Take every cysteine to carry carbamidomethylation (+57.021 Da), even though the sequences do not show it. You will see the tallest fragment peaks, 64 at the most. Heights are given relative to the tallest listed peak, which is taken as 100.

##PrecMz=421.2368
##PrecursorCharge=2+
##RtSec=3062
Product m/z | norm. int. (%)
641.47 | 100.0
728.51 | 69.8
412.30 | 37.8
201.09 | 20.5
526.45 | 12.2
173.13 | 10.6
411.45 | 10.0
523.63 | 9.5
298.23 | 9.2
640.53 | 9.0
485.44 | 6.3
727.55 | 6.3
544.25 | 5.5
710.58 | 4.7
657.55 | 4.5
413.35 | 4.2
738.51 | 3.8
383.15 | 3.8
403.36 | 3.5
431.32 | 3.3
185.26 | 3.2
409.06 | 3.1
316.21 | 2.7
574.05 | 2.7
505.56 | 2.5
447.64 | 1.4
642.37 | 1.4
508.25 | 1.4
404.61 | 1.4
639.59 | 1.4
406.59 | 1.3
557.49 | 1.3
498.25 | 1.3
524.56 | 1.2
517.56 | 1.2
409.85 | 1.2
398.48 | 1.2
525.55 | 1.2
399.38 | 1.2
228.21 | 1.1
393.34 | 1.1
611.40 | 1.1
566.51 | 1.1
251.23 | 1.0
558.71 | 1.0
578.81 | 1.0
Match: ISDDIIR[+10.0083] (very high)
Modifications: a heavy SILAC label on R7 | Monoisotopic mass: 840.4581 Da | Error: +1.2 ppm | Matched intensity: 80% | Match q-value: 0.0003 | Source protein: Small ribosomal subunit protein bS6 (rpsF, A6QE47) | Protein positions: 82-88 | Organism: Staphylococcus aureus | Observed mass: 840.459 Da | Stretches of unproven order: none
Peak annotations:
- a2, 173.13
- y1, 185.26
- b2, 201.09
- b3-H2O or y2, 298.23
- b3, 316.21
- a4, 403.36
- y3, 411.45
- parent-H2O^2, 412.30
- b4, 431.32
- y4, 526.45
- b5, 544.25
- y5, 641.47
- y5 iso1, 642.37
- b6, 657.55
- y6-H2O, 710.58
- y6, 728.51

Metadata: Species sampled: Staphylococcus aureus subsp. aureus str. Newman. enzyme=trypsin. Fragmentation technique: CID. Fragment tolerance: 0.5 m/z.